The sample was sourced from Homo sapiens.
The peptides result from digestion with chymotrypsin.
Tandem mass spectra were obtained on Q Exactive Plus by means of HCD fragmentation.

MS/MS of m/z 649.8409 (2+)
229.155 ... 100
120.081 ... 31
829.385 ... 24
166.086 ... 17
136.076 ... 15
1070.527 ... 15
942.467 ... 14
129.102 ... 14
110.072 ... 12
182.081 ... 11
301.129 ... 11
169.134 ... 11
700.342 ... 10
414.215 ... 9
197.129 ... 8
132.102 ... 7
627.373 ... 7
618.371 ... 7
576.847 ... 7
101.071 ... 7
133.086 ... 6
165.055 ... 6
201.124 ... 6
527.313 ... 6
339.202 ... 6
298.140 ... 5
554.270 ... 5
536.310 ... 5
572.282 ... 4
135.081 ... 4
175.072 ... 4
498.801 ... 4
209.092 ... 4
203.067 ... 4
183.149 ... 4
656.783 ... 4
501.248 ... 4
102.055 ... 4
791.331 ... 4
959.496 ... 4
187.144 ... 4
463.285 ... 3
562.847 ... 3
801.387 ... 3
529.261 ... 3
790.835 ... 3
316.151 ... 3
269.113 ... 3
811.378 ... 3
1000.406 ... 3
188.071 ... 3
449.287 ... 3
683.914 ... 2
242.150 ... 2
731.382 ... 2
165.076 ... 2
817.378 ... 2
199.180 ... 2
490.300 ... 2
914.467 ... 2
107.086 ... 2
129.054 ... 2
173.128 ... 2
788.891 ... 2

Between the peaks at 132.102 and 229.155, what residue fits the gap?
That is a gap of 97.053, so it matches proline (P) (residue mass 97.053).

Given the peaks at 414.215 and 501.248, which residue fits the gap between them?
Spacing 87.033 -> serine (S), residue mass 87.032.

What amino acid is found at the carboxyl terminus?
Leucine or isoleucine, symbol L/I.

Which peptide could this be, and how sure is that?
YHLSAQEIQPL, very high

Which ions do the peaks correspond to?
* 132.102 = y(1)
* 229.155 = y(2)
* 301.129 = b(2)
* 414.215 = b(3)
* 501.248 = b(4)
* 572.282 = b(5)
* 700.342 = b(6)
* 829.385 = b(7)
* 942.467 = b(8)
* 1070.527 = b(9)
* 339.202 = y(3)-H2O
* 554.270 = b(5)-H2O
* 811.378 = b(7)-H2O
* 801.387 = a(7)
* 173.128 = int. LS-CO
* 201.124 = int. LS
* 242.150 = int. IQ
* 101.071 = immonium Q
* 102.055 = immonium E
* 110.072 = immonium H
* 136.076 = immonium Y